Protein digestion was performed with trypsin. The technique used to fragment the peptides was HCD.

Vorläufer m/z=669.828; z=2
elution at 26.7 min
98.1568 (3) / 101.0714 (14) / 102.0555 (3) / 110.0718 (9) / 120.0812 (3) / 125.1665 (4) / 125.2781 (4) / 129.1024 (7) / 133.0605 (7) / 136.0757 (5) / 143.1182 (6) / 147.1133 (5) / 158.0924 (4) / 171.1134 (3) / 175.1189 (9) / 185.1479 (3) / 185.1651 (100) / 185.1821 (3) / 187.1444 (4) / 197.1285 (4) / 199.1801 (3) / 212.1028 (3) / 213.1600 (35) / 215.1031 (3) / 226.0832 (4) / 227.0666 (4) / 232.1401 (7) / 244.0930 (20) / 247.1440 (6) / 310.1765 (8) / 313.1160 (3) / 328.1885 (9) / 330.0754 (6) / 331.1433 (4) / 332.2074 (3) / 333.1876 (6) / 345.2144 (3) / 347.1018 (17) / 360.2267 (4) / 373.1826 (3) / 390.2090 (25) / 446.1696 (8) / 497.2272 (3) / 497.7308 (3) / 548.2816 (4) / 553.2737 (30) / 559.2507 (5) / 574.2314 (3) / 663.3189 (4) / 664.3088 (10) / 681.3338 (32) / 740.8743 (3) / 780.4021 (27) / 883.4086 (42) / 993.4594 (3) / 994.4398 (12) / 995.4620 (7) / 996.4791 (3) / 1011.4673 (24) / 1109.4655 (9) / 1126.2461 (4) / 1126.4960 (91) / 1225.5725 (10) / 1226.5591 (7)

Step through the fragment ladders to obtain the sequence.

With a charge of 2+, the precursor at m/z 669.828 amounts to 1337.641 Da as a neutral molecule.

Beginning at water plus a proton (19.018), read the y ions from the C-terminus:
y1 175.1189: +156.1011 = R
y2 232.1401: +57.0212 = G
y3 333.1876: +101.0475 = T
y4 390.2090: +57.0214 = G
y5 553.2737: +163.0647 = Y
y6 681.3338: +128.0601 = Q
y7 780.4021: +99.0683 = V
y8 883.4086: +103.0065 = C
y9 1011.4673: +128.0587 = Q
y10 1126.4960: +115.0287 = D
y11 1225.5725: +99.0765 = V
How far from the last y ion to MH+? 113.08 = L/I

b-ion series, N-terminus onward, starting at 1.007 (a proton):
b2 213.1600: +212.1527 = perhaps L/I + V (order unknown)
b3 328.1885: +115.0285 = D
b5 559.2507: +231.0622 = perhaps A + C(+57.02) (order unknown)

We match the spectrum to IVDQCVQYGTGR, calculated mass 1337.640 Da. The mass differences alone cannot distinguish L from I.

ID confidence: almost certain, 99%
Fragment assignments: 185.1651: a2; 1126.4960: y10; 883.4086: y8; 213.1600: b2; 681.3338: y6; 553.2737: y5; 780.4021: y7; 390.2090: y4; 1011.4673: y9; 244.0930: int(DQ); 347.1018: int(DQC); 101.0714: imm. Q; 994.4398: y9-NH3; 1225.5725: y11; 664.3088: y6-NH3; 328.1885: b3; 175.1189: y1; 1109.4655: y10-NH3; 446.1696: int(VDQC); 310.1765: b3-H2O; 232.1401: y2; 333.1876: y3; 136.0757: imm. Y; 559.2507: b5; 158.0924: y1-NH3; 331.1433: int(QCV); 663.3189: y6-H2O; 497.7308: y9-NH3(2+); 373.1826: y4-NH3; 215.1031: int(VD); 993.4594: y9-H2O; 497.2272: y9-H2O(2+)